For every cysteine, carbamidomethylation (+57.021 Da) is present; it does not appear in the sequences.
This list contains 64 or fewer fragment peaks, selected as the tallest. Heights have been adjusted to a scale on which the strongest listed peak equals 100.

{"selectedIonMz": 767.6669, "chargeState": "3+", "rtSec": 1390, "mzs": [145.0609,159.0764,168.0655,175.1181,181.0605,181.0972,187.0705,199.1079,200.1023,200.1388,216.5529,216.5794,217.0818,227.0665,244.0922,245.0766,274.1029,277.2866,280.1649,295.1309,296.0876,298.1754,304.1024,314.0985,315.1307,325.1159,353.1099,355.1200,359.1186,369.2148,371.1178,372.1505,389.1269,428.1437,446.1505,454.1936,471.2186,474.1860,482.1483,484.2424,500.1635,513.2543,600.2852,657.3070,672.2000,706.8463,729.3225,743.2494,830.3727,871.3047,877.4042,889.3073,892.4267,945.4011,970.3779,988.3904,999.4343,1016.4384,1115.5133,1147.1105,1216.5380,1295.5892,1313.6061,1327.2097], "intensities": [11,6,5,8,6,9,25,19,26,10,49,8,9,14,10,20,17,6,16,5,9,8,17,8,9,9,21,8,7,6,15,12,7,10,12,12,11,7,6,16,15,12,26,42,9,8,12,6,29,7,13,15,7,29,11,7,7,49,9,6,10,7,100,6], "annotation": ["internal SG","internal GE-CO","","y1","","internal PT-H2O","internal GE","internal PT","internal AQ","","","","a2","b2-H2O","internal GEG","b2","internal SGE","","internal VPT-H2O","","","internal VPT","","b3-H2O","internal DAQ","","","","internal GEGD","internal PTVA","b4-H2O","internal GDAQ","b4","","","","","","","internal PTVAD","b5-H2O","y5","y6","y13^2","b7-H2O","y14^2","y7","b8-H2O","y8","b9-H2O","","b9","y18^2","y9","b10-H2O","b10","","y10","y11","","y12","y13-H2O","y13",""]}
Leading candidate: EDSGEGDAQVPTVADTESGGHSR [high, 99%]
Molecular formula: C90H141N29O42 | Error: -0.0 ppm | Matched intensity: 74% | Bonds covered: 14 of 22 | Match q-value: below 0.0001 | Taxon: Bos taurus | Order taken from the database: E1-D2, S3-G4, G6-Q9, G19-S22

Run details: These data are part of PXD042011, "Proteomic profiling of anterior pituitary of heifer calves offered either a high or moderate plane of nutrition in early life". Source species: Bos taurus. Recorded for this sample: material: anterior pituitary; time: 21 weeks of age. Enzyme used for proteolysis: trypsin. MS/MS on Q Exactive HF, fragmentation by HCD.